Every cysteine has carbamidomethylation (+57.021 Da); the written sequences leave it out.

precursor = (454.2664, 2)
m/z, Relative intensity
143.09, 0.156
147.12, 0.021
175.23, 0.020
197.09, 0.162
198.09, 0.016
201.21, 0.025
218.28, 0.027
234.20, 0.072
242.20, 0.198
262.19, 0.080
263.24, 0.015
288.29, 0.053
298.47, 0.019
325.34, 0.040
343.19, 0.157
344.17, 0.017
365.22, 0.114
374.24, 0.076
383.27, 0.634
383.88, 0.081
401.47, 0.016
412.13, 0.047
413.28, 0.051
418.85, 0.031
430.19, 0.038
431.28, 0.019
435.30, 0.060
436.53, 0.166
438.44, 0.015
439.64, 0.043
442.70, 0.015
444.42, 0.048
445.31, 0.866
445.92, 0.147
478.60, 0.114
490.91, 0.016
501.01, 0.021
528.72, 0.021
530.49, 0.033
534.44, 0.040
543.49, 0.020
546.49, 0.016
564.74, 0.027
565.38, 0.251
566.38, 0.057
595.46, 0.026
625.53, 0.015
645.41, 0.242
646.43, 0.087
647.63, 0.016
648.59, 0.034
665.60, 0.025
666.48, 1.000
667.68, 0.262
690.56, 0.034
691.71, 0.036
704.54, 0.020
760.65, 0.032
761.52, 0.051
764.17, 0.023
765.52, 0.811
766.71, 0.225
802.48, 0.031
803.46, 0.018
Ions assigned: none made
Candidate sequences: no confident match
Neutral mass: 906.518 Da

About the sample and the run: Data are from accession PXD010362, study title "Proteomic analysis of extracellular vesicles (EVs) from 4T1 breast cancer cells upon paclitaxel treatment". Sample from Mus musculus. Analysis was carried out on LTQ Orbitrap Elite. Fragment tolerance: 0.5 m/z.